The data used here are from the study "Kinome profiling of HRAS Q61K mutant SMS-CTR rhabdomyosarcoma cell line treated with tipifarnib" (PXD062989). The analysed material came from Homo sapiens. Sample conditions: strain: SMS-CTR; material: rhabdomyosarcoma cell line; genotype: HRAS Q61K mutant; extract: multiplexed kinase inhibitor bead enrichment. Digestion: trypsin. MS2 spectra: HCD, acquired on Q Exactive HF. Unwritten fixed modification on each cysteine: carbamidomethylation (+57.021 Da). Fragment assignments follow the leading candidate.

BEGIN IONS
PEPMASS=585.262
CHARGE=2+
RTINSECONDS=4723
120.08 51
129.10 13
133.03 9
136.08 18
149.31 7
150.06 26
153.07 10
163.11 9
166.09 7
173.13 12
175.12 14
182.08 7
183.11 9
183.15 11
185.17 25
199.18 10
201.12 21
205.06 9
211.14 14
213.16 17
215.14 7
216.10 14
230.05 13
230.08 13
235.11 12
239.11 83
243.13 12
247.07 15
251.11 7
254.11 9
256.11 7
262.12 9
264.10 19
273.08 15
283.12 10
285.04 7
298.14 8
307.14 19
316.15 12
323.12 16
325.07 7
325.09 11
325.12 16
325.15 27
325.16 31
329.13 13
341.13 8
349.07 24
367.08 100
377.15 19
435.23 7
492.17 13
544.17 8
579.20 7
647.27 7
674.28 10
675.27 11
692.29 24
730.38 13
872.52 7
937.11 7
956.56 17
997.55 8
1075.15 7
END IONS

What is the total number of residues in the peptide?
Its length is 10 residues.

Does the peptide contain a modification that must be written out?
No, none.

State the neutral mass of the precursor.
1168.509 Da, where the mass equals 2 times (m/z − 1.00728).

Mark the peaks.
  150.06 y1
  264.10 y2
  201.12 b2
  316.15 b3
  692.29 b6
  247.07 y2-17
  183.11 b2-18
  298.14 b3-18
  674.28 b6-18
  675.27 b6-17
  173.13 a2
  377.15 internal-DFN
  492.17 internal-DFND
  120.08 Imm-F

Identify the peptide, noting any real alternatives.
LSDFNDITNM
Confidence: high

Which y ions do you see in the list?
y1 and y2.

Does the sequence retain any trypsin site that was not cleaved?
It has none.